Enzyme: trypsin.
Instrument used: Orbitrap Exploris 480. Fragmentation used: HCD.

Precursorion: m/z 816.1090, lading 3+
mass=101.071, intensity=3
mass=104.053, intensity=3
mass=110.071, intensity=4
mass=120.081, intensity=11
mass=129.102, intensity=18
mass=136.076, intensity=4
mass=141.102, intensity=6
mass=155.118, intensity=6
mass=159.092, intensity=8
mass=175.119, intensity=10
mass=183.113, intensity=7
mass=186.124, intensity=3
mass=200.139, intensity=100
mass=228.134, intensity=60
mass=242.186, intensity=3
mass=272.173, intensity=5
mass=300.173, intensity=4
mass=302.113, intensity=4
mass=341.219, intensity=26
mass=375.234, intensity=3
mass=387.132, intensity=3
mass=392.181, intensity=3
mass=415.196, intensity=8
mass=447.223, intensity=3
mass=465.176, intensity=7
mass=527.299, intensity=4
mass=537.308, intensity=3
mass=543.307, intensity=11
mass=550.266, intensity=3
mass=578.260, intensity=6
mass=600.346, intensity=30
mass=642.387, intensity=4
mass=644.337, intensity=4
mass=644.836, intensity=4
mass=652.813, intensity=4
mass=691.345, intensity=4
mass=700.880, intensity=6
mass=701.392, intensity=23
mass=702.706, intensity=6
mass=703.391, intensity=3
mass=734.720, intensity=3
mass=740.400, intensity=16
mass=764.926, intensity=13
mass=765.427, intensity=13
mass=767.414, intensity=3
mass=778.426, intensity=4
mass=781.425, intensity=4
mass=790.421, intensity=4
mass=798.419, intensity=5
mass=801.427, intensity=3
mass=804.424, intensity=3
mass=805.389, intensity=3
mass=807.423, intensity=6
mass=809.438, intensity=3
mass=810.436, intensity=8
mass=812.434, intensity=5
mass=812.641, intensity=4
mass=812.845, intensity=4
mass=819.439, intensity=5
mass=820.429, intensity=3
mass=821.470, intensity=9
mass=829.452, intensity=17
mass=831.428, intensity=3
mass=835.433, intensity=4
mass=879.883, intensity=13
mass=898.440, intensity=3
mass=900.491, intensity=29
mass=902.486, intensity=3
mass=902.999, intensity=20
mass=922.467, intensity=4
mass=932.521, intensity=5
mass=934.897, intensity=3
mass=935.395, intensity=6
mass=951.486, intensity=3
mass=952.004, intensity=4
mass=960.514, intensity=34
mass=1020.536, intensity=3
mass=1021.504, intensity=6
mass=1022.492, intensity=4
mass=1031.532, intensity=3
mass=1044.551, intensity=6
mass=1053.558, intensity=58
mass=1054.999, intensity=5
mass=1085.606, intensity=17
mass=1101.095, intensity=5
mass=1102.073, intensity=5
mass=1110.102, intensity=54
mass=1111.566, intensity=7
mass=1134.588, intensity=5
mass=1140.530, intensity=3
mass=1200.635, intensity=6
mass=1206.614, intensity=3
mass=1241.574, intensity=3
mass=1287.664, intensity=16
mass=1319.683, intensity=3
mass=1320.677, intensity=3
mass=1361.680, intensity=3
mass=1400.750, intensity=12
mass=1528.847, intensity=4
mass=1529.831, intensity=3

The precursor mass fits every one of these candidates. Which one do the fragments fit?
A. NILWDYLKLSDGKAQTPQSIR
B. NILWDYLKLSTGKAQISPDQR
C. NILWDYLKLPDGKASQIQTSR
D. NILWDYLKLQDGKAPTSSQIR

Choice A, NILWDYLKLSDGKAQTPQSIR. A count of matched b and y ions gives 25 for A, 17 for B, 17 for C and 16 for D.

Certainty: firm, 99%
Assignments: 101.071: Imm-Q, 136.076: Imm-Y, 159.092: Imm-W, 175.119: y1, 186.124: GK internal, 200.139: a2, 228.134: b2, 242.186: LK internal, 300.173: LW internal, 302.113: WD internal, 341.219: b3, 375.234: y3, 392.181: DYL internal, 415.196: LWD internal, 465.176: WDY internal, 527.299: b4, 543.307: y10++, 578.260: LWDY internal, 600.346: y5, 644.337: y12++, 644.836: y12++ 13C, 700.880: y13++, 701.392: y6, 702.706: y18+++, 740.400: y19+++, 764.926: y14++, 765.427: y14++ 13C, 805.389: b6, 809.438: b14++, 810.436: prec-NH3+++, 812.434: y7-NH3, 821.470: y15++, 829.452: y7, 900.491: y8, 902.999: y16++, 952.004: y17-NH3++, 960.514: y17++, 1044.551: y18-H2O++, 1053.558: y18++, 1085.606: y10, 1101.095: y19-H2O++, 1110.102: y19++, 1200.635: y11, 1287.664: y12, 1400.750: y13, 1528.847: y14